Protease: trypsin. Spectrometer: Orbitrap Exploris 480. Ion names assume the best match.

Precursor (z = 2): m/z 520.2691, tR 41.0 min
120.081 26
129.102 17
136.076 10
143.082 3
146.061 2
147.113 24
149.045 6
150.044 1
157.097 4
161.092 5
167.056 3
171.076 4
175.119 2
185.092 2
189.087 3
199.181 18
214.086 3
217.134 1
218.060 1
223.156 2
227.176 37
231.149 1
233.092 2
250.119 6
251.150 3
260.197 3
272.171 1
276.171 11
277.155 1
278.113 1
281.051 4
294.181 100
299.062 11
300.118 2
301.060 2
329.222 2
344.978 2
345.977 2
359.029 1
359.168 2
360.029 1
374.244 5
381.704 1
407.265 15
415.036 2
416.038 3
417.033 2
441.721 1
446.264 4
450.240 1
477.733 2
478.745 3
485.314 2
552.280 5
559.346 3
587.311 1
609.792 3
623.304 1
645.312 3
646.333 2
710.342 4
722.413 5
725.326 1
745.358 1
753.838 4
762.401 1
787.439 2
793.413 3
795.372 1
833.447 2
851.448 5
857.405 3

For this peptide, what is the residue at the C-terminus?
Lysine [K].

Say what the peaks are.
147.113 y1+, 129.102 y1-H2O+, 136.076 Y immonium, 851.448 y7+, 161.092 a2+, 722.413 y6+, 171.076 b2-H2O+, 446.264 y4+, 559.346 y5+, 189.087 b2+, 260.197 y2+, 300.118 b3-H2O+, 833.447 y7-H2O+

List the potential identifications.
* STEYLGELK (confidence 99%)